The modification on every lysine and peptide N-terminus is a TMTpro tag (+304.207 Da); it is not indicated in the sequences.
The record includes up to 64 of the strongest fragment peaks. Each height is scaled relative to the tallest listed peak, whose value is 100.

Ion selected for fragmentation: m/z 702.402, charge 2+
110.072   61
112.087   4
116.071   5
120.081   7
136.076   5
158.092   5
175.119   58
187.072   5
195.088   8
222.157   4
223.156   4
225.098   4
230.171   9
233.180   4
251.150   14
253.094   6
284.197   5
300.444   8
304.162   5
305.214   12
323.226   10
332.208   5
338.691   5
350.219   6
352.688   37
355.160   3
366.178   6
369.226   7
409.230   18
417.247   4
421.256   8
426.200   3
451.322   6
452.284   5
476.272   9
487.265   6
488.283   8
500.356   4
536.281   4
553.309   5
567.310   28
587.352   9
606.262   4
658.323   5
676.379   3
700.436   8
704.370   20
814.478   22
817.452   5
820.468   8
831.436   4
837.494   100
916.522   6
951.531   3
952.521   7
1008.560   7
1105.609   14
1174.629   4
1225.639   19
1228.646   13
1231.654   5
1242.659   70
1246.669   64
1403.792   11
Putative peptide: FDHLVAIER - near certain
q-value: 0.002 | Source protein: D-glutamate cyclase, mitochondrial (DGLUCY, Q7Z3D6) | Species: Homo sapiens | Measured neutral mass: 1402.789 Da
Annotated peaks:
  110.07 imm. H
  112.09 imm. R-17
  120.08 imm. F
  158.09 y1-17
  175.12 y1
  223.16 internal-HL-28
  225.10 internal-DH-28
  251.15 internal-HL
  253.09 internal-DH
  284.20 internal-LVA
  304.16 y2
  305.21 cleaved tag
  350.22 internal-HLV
  366.18 internal-DHL
  409.23 b4^2
  417.25 y3
  421.26 internal-HLVA
  452.28 b1
  488.28 y4
  567.31 b2
  587.35 y5
  676.38 a3
  700.44 y6
  704.37 b3
  817.45 b4
  820.47 y7-17
  837.49 y7
  916.52 b5
  952.52 y8
  1403.79 parent

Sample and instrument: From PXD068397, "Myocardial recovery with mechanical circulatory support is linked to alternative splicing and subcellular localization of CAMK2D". The sample derives from Homo sapiens. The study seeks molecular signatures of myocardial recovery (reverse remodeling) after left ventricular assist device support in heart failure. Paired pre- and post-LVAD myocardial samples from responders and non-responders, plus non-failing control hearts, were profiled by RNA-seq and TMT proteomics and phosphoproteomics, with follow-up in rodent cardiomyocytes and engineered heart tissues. Protease: trypsin. MS instrument: Q Exactive HF-X. Charge deconvolution was applied to those fragments whose charge was readable.